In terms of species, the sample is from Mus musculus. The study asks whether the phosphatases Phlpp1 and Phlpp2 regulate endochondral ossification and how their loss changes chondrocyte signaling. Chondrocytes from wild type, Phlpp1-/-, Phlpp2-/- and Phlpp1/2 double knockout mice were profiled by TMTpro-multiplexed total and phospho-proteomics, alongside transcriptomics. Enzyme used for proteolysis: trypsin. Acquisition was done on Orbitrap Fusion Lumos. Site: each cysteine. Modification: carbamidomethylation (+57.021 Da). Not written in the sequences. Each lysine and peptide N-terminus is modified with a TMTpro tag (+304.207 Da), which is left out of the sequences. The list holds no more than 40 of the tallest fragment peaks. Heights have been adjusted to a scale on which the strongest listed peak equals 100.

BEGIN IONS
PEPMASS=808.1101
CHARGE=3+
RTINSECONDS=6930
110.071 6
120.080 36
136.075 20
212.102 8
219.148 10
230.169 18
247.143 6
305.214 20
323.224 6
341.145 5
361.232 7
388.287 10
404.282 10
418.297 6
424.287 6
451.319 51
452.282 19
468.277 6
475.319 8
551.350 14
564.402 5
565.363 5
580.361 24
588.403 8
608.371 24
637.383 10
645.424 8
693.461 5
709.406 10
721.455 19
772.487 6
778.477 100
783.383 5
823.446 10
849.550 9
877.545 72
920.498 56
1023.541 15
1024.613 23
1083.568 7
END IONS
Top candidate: FVGLGVFVDTYPNEEK
Posterior probability: 0.99
PTMs: only the fixed ones; Elemental formula: C101[13C]14H174N20[15N]4O32; Cleavages seen: 13 of 15; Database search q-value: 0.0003; Protein's organism: Mus musculus
Interpreted peaks:
  451.319 y1
  580.361 y2
  709.406 y3
  823.446 y4
  920.498 y5
  1083.568 y6
  452.282 b1
  551.350 b2
  608.371 b3
  721.455 b4
  778.477 b5
  877.545 b6
  1024.613 b7
  424.287 a1
  693.461 a4
  849.550 a6
  212.102 int PN
  219.148 int VF-CO
  247.143 int VF
  341.145 int PNE
  120.080 imm(F)
  136.075 imm(Y)
  305.214 cleaved tag